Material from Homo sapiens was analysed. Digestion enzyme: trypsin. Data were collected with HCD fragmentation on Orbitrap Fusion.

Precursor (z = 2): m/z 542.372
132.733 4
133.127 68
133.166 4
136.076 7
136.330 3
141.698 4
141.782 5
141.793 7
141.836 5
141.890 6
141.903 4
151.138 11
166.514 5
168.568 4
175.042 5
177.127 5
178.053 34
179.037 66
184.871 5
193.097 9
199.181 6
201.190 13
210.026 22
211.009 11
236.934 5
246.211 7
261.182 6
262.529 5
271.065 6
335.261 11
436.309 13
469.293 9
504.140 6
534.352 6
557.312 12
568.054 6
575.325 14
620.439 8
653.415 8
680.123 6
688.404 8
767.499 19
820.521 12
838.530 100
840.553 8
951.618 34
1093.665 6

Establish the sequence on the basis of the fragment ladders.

The 2+ precursor ion, m/z 542.372, has neutral mass 1082.729 Da.

y fragments, read from the C-terminus, starting with one water and one proton (19.018):
y1 151.138: +132.120 = K(+4.03)
y3 335.261: +184.123 = a gap (could be A + L/I, in either order)
y4 436.309: +101.048 = T
y6 620.439: +184.130 = a gap (could be A + L/I, in either order)
y7 767.499: +147.060 = F
y8 838.530: +71.031 = A
y9 951.618: +113.088 = L/I
Gap between the last y ion and the whole peptide (MH+): 132.12 = K(+4.03)

b ions in order from the N-terminus, measured from a proton (1.007):
b(n) 246.211: +245.204 = a stretch of undetermined residues
b(n) 820.521: +574.310 = a stretch of undetermined residues
Gap between the last b ion and the whole peptide (MH+, less water): 245.21 = a stretch of undetermined residues

From b 820.521, y 335.261 and the neutral mass: 71.04 = A
From b 820.521, y 151.138 and the neutral mass: 113.08 = L/I

Combined: K[Label:2H(4)]LAF<gap 184.130>TALK[Label:2H(4)]. These steps give only the mass of each gap. Read L as L or I.

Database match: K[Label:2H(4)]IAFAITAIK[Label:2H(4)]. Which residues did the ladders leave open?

AI weighs 184.121, for the gap of 184.130.
The whole peptide comes to 1082.730 Da, against 1082.729 measured.

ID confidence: high, 99%
Fragment assignments:
- y1+, 151.138
- y3+, 335.261
- y4+, 436.309
- y6+, 620.439
- y7+, 767.499
- y8+, 838.530
- y9+, 951.618
- b2+, 246.211
- b8+, 820.521
- y1-H2O+, 133.127